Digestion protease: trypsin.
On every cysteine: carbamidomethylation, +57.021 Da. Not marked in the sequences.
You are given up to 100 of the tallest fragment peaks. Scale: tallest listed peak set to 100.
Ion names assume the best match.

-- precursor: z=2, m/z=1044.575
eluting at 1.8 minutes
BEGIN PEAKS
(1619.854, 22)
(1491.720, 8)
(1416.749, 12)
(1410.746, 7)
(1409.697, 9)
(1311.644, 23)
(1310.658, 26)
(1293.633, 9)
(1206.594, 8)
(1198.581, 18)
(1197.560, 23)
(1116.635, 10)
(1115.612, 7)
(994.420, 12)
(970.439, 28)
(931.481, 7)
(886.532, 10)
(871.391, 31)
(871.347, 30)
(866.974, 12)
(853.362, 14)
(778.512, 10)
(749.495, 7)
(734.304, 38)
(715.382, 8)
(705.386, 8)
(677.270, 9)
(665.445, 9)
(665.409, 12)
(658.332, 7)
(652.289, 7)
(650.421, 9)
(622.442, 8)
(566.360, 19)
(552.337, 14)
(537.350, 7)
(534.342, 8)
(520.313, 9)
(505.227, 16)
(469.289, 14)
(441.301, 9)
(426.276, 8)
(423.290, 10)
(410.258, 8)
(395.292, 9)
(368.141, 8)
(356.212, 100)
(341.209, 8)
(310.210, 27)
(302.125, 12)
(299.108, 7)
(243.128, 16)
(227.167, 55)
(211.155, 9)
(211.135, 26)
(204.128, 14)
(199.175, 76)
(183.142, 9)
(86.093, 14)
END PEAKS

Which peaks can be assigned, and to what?
y5 505.23
y7 +GD 677.27
y8 +G 734.30
y9 +H 871.35
y10 +V 970.44
y12 +NL 1197.56
y13 +I 1310.66
y14 +V 1409.70
y16 +PL 1619.85
y17++ +L 866.97
y18++ +E 931.48
b3 +IIE 356.21
b5 +LP 566.36
b7 +LV 778.51
y9-H2O 853.36
y13-NH3 1293.63

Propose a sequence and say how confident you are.
IIELPLVINLVHGGDGEDGK, very high

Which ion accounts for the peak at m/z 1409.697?
m/z 1409.697 is assigned as y14, that is, the last 14 residues (VINLVHGGDGEDGK), charge 1+.

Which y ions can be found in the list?
y5, y7, y8, y9, y10, y12, y13, y14, y16, y17 and y18.

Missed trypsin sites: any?
Zero missed sites.

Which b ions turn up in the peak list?
b3, b5 and b7.